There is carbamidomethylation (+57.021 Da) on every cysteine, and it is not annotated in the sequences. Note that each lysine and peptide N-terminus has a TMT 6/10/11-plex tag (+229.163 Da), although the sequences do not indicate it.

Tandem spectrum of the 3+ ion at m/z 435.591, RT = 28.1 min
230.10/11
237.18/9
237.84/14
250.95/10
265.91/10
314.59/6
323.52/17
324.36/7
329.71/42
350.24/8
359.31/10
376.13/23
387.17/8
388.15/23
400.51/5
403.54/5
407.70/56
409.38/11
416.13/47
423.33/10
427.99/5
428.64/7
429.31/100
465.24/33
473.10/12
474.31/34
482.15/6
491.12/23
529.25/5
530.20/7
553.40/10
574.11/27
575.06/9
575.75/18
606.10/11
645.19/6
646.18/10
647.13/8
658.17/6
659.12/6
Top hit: EN[+0.9840]GELRK
Posterior probability: 65%
Precursor neutral mass: 1303.751 Da
Assigned peaks: 376.13 (y1) | 323.52 (y3++) | 388.15 (y4++) | 416.13 (y5++) | 359.31 (b1) | 474.31 (b2) | 387.17 (b5++) | 465.24 (b6++)

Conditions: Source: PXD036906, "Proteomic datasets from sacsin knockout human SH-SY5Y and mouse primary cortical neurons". Organism of origin: Mus musculus. Enzymatic digestion was performed using trypsin. Fragmentation used: CID. The fragment scans are low resolution (about ±0.5 m/z).